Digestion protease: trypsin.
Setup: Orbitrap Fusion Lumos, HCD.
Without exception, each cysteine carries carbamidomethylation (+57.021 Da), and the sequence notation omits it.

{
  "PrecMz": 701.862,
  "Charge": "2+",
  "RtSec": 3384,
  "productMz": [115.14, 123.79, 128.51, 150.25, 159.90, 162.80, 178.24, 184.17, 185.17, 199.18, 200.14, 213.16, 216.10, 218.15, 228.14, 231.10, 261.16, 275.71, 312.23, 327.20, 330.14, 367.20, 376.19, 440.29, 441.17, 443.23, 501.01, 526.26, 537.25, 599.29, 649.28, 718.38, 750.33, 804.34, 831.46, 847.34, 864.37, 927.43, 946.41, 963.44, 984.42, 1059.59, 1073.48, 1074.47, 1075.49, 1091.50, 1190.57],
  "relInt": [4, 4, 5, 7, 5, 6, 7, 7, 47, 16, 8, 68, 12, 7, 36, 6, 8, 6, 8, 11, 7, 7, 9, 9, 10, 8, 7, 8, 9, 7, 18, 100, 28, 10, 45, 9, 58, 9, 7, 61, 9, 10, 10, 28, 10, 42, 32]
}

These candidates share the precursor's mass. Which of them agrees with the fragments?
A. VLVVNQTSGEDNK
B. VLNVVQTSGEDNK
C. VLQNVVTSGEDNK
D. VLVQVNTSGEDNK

The answer is D.

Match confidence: almost certain
What each peak is: 185.17 (a2), 200.14 (int(VQ-CO)), 213.16 (b2), 216.10 (int(NT)), 228.14 (int(VQ)), 261.16 (y2), 312.23 (b3), 327.20 (int(VQV)), 376.19 (y3), 440.29 (b4), 443.23 (int(QVNT)), 537.25 (y10-H2O++), 649.28 (y6), 750.33 (y7), 847.34 (y8-NH3), 864.37 (y8), 946.41 (y9-NH3), 963.44 (y9), 1073.48 (y10-H2O), 1074.47 (y10-NH3), 1091.50 (y10), 1190.57 (y11)